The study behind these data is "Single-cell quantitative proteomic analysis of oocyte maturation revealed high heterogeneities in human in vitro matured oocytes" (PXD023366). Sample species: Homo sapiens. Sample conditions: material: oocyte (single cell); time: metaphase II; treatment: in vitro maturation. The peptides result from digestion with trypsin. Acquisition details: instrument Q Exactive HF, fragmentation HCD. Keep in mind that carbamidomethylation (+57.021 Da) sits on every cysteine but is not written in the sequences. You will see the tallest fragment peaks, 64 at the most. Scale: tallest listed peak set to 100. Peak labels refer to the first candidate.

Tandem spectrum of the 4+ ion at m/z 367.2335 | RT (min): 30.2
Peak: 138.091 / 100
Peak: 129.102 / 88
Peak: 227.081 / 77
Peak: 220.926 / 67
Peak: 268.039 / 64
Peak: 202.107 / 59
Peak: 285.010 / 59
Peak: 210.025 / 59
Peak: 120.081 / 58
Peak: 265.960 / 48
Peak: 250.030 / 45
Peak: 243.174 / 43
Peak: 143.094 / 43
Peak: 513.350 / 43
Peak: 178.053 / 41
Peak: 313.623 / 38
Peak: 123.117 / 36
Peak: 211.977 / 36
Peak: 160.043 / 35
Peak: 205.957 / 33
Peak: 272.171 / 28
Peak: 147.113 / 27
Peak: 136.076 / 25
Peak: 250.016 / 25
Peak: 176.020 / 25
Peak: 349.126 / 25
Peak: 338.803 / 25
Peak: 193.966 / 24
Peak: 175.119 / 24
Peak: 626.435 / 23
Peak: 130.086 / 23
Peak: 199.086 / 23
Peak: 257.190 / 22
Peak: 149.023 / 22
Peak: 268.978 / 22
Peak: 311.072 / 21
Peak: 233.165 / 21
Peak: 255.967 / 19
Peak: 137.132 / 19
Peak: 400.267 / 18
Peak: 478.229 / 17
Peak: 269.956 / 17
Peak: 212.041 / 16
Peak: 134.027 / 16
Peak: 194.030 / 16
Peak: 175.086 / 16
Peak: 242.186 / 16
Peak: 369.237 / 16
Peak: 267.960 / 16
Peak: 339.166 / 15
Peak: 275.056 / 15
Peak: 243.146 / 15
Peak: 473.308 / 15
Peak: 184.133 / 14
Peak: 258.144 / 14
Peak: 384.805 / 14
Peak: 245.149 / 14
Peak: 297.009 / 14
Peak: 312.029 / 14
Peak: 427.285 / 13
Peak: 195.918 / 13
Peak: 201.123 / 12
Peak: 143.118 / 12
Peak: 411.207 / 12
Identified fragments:
175.119,y1
242.186,b2
272.171,y2
369.237,y6-17(2+)
400.267,y3
427.285,y7(2+)
513.350,y4
626.435,y5
Proposed peptide: KLLEEVQLLKPR
How sure: 90%
Calculated monoisotopic mass: 1464.9028 Da | Intensity explained: 10% | Bonds covered: 7 of 11 | Protein's organism: Homo sapiens | Precursor neutral mass: 1464.905 Da | Order not fixed by the main ion series: K1-L2, L3-E5, V6-Q7